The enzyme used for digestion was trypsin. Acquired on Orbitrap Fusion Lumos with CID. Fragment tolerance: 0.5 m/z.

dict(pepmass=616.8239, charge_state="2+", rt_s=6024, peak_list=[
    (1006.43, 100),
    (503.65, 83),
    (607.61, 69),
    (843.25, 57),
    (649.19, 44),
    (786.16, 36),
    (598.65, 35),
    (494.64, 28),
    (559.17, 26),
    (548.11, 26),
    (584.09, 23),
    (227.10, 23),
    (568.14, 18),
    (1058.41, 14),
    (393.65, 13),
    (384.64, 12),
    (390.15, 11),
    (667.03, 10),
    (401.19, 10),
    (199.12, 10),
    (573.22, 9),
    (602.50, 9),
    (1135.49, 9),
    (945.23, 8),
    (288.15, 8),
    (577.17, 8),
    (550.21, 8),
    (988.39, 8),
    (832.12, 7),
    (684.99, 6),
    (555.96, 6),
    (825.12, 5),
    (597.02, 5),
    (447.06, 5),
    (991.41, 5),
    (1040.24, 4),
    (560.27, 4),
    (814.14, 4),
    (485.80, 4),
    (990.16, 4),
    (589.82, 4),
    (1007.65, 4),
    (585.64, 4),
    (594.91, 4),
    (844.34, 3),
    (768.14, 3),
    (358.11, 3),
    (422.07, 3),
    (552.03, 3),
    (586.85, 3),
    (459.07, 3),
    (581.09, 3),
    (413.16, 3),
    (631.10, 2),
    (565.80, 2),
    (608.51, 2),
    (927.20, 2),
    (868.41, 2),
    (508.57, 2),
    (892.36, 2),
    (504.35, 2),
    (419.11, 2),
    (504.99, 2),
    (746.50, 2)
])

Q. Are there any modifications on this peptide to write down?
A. None to report.

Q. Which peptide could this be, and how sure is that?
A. PEYGHTFILR
Certainty: very strong, 99%
Alternative assignments: none in contention

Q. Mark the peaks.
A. a(2) 199.12, b(2) 227.10, y(2) 288.15, y(6)-H2O^2 384.64, b(3) 390.15, y(6)^2 393.65, y(3) 401.19, a(4) 419.11, b(4) 447.06, y(8)-H2O^2 494.64, y(8)^2 503.65, y(4) 548.11, y(9)-H2O^2 559.17, y(9)^2 568.14, b(5) 584.09, p-H2O^2 607.61, y(5) 649.19, b(6)-H2O 667.03, b(6) 684.99, y(6) 786.16, b(7)-H2O 814.14, b(7) 832.12, y(7) 843.25, y(7)+i 844.34, b(8)-H2O 927.20, b(8) 945.23, y(8)-H2O 988.39, y(8) 1006.43, b(9) 1058.41, y(9) 1135.49

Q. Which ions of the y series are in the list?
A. y2, y3, y4, y5, y6, y7, y8 and y9.

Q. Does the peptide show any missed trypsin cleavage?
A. Missed cleavages: none.

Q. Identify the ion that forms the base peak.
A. m/z 1006.43 is identified as y(8), representing the last 8 residues (YGHTFILR), charge 1+.